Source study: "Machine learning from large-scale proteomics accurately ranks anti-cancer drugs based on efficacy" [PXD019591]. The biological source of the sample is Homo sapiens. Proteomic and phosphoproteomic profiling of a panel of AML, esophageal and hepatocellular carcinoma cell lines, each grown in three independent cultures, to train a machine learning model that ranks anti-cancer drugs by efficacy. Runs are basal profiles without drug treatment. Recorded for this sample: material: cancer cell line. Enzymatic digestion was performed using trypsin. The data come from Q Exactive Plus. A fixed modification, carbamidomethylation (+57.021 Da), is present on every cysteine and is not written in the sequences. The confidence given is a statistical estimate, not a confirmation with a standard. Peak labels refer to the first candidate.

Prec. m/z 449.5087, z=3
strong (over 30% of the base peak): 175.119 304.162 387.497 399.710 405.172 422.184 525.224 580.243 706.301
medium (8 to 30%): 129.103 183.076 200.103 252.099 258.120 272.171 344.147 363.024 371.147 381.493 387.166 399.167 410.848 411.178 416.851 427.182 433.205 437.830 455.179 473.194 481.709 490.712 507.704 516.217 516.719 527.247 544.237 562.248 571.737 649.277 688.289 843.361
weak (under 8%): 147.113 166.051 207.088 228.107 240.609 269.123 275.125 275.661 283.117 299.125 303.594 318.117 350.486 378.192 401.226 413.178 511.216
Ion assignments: y1 +R at 175.119 | y2 +E at 304.162 | y3 +E at 433.205 | y4 +E at 562.248 | y5 +S at 649.277 | y6 +G at 706.301 | y7 +H at 843.361 | y7++ at 422.184 | y8++ +H at 490.712 | b2 +AQ at 200.103 | y4-H2O at 544.237 | y6-H2O at 688.289 | y7-H2O++ at 413.178 | y8-H2O++ at 481.709 | y9-H3PO4++ at 525.224 | b2-NH3 at 183.076 | b3-H3PO4 at 269.123 | b9-H3PO4++ at 473.194 | precursor-H3PO4+++ at 416.851 | internal HH at 275.125
Interpretation: AQS[Phospho]HHGSEEER - secure, 99%
Backbone bonds with an ion: 9 of 10
Precursor neutral mass: 1345.504 Da